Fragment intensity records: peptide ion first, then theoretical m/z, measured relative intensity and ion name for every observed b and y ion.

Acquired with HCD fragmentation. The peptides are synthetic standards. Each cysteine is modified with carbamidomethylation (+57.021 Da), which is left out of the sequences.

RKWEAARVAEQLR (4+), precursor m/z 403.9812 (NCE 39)
175.119	74	y(1)
236.145	15	b(3)++
248.138	1	b(6)+++
285.203	44	b(2)
288.203	23	y(2)
300.172	10	b(7)+++
300.666	4	b(4)++
336.185	2	b(5)++
371.703	2	b(6)++
399.888	1	b(10)+++
416.262	31	y(3)
436.259	5	y(7)++
449.754	11	b(7)++
471.283	10	b(3)
471.778	34	y(8)++
499.288	14	b(8)++
507.296	100	y(9)++
534.807	8	b(9)++
545.304	24	y(4)
571.817	53	y(10)++
599.328	25	b(10)++
600.325	10	b(4)
616.341	45	y(5)
663.357	2	b(11)++
664.857	5	y(11)++
671.362	2	b(5)
715.410	34	y(6)
742.399	3	b(6)

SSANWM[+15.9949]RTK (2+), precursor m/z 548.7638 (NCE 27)
147.113	75	y(1)
175.071	54	b(2)
246.108	16	b(3)
248.160	14	y(2)
360.151	19	b(4)
404.262	28	y(3)
426.213	46	y(6)++
461.732	100	y(7)++
505.248	59	y(8)++
551.297	41	y(4)
737.376	52	y(5)
851.419	45	y(6)
922.456	45	y(7)
950.415	29	b(8)

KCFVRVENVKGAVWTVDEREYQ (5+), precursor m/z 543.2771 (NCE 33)
147.076	54	y(1)
289.133	5	b(2)
310.140	8	y(2)
346.189	2	b(5)++
420.180	2	y(6)++
439.908	2	b(11)+++
460.245	3	b(7)++
463.587	9	b(12)+++
469.714	2	y(7)++
496.610	19	b(13)+++
517.266	8	b(8)++
558.636	18	b(14)+++
566.800	16	b(9)++
592.319	24	b(15)+++
595.283	15	y(4)
625.342	2	b(16)+++
630.848	18	b(10)++
659.358	10	b(11)++
662.812	6	y(10)++
691.371	3	b(5)
694.877	20	b(12)++
724.326	32	y(5)
744.411	23	b(13)++
801.746	7	b(20)+++
837.451	5	b(14)++
839.353	100	y(6)
887.975	2	b(15)++
938.421	14	y(7)
1039.469	2	y(8)
1132.593	5	b(9)

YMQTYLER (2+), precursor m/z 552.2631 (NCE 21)
175.119	4	y(1)
295.111	38	b(2)
304.162	7	y(2)
405.211	24	y(6)++
417.246	11	y(3)
423.170	17	b(3)
470.731	12	y(7)++
524.217	5	b(4)
580.309	16	y(4)
681.357	47	y(5)
687.281	3	b(5)
809.415	100	y(6)
940.456	12	y(7)

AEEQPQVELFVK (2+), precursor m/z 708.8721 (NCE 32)
147.113	12	y(1)
201.087	44	b(2)
246.181	8	y(2)
330.130	17	b(3)
393.250	9	y(3)
458.188	4	b(4)
480.282	23	y(8)++
506.334	13	y(4)
635.376	15	y(5)
734.445	12	y(6)
782.368	1	b(7)
862.503	6	y(7)
959.556	100	y(8)
1087.615	4	y(9)
1216.657	9	y(10)

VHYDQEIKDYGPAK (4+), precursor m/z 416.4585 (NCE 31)
147.113	99	y(1)
158.105	39	y(3)++
186.616	5	y(4)++
218.150	51	y(2)
237.135	100	b(2)
258.116	10	b(4)++
315.203	78	y(3)
372.224	49	y(4)
389.708	20	y(7)++
400.198	32	b(3)
446.250	21	y(8)++
506.240	6	b(13)+++
510.772	4	y(9)++
515.225	41	b(4)
535.287	31	y(5)
564.770	20	b(9)++
574.801	5	y(10)++
632.314	15	y(11)++
643.283	16	b(5)
646.301	9	b(10)++
650.314	53	y(6)
772.326	13	b(6)
778.409	19	y(7)
885.410	10	b(7)

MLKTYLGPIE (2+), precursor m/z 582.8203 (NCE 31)
148.060	58	y(1)
245.132	18	b(2)
261.145	12	y(2)
358.197	29	y(3)
373.227	4	b(3)
404.225	10	b(7)++
415.219	36	y(4)
452.752	28	b(8)++
474.274	6	b(4)
528.303	9	y(5)
637.338	7	b(5)
691.366	3	y(6)
750.422	21	b(6)
792.414	4	y(7)
807.443	100	b(7)
904.496	5	b(8)
920.509	42	y(8)
1017.580	14	b(9)
1033.593	15	y(9)